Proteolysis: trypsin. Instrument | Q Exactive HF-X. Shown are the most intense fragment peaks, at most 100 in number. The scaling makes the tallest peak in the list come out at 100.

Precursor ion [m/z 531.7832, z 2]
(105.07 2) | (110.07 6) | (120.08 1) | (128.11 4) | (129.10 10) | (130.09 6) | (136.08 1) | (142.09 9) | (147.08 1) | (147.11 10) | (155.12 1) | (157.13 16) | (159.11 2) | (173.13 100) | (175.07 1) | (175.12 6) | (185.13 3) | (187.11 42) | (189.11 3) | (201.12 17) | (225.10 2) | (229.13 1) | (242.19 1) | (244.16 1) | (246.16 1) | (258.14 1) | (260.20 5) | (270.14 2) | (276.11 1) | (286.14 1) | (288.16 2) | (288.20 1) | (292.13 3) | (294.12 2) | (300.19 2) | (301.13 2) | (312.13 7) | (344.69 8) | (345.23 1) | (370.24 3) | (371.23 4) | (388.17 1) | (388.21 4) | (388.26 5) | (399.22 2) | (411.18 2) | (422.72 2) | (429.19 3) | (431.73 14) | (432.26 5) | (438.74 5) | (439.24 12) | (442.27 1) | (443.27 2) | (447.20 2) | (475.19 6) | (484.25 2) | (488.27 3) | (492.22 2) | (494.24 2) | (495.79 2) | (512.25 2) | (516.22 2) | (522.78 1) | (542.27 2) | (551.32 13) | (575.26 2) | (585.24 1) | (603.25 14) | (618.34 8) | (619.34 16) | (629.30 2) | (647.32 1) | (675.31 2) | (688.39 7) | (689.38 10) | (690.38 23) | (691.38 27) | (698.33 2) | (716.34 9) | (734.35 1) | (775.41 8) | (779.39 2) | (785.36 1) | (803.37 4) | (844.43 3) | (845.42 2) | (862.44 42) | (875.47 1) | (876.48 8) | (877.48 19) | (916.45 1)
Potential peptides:
* SISSHYQLK (prob. 0.99)
Mods: none | Molecular formula: C47H75N13O15 | Calculated monoisotopic mass: 1061.5506 Da | Explained intensity: 54% | Bond coverage: 8 of 8 | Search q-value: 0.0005 | Precursor neutral mass: 1061.552 Da | Specificity: one end was not made by the enzyme | Order not shown by the fragments: none
Fragment matches:
imm. H: 110.07
y1-H2O: 129.10
y1-NH3: 130.09
imm. Y: 136.08
int. SS-CO: 147.08
y1: 147.11
a2: 173.13
int. SS: 175.07
b2: 201.12
int. SH: 225.10
y2-H2O: 242.19
y2: 260.20
b3-H2O: 270.14
b3: 288.16
int. YQ: 292.13
int. SSH-H2O: 294.12
int. HY: 301.13
int. SSH: 312.13
y5 2+: 344.69
y3-H2O: 370.24
y3-NH3: 371.23
y6 2+: 388.21
y3: 388.26
y7-H2O 2+: 422.72
int. HYQ: 429.19
y7 2+: 431.73
int. SSHY: 475.19
a5: 484.25
y8 2+: 488.27
b5-H2O: 494.24
b5: 512.25
int. SHYQ: 516.22
precursor-H2O 2+: 522.78
int. HYQL: 542.27
y4: 551.32
a6: 647.32
b6: 675.31
y5: 688.39
y6: 775.41
b7-H2O: 785.36
b7: 803.37
y7-H2O: 844.43
y7-NH3: 845.42
y7: 862.44
b8: 916.45